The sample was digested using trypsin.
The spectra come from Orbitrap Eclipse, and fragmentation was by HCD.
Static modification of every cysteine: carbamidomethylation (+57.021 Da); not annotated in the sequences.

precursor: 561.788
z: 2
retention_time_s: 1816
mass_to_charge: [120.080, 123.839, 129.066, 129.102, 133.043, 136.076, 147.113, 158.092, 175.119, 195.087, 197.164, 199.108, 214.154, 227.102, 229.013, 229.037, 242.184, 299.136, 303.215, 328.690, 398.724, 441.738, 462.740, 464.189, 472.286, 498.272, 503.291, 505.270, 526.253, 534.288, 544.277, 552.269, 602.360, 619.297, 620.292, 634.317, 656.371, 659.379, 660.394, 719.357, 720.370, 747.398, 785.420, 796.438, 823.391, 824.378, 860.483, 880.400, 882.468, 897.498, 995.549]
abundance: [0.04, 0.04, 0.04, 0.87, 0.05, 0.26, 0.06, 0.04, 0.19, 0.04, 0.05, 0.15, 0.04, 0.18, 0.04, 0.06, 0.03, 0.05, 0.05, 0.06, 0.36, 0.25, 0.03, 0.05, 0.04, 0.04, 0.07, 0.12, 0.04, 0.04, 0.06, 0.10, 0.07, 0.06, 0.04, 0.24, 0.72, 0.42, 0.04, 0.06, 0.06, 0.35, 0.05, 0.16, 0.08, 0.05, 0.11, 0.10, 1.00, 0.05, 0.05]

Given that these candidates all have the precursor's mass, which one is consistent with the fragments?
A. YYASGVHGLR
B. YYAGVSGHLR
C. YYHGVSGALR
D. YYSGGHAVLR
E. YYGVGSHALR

Option C.

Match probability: 0.99
Explained peaks: y7 at 659.379 | y8^2 at 398.724 | Y immonium at 136.076 | y1 at 175.119 | y8 at 796.438 | y5 at 503.291 | y6 at 602.360 | b3 at 464.189 | a2 at 299.136 | y1-17 at 158.092
Looks chimeric with: KIPEPSPVTR/2 at m/z 562.33, with b2 at 242.184 | y4 at 472.286 | y6 at 656.371 | y8 at 882.468 | y9 at 995.549